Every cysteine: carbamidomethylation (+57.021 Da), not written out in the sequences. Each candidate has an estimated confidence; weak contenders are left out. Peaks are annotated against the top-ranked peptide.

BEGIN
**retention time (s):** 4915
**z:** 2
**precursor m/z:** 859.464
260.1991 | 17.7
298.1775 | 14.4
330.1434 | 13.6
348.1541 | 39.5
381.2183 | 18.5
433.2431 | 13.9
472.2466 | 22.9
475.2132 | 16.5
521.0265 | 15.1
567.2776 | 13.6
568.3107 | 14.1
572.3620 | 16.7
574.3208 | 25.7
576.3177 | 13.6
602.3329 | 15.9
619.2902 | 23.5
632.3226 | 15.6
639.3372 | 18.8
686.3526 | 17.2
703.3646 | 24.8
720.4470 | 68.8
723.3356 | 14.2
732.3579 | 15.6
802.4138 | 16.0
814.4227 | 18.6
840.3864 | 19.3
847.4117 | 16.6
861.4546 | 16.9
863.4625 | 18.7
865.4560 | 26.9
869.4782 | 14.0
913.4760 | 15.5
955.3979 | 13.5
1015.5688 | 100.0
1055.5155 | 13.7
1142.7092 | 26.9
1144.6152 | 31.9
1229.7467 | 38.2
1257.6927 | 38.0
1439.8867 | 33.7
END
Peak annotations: 330.1434 b3-H2O | 348.1541 b3 | 574.3208 b5 | 703.3646 b6 | 1015.5688 y8 | 1144.6152 y9 | 1257.6927 y10
Peptide candidates:
#1 (+26)-SFSILEPLFQNIQR | 0.35

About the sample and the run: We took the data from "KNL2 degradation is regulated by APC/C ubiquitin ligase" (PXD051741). The biological material was derived from Arabidopsis thaliana. The sample: extract: IgG bead affinity purification, in-gel tryptic digest. Protease used: trypsin. Which instrument? maXis.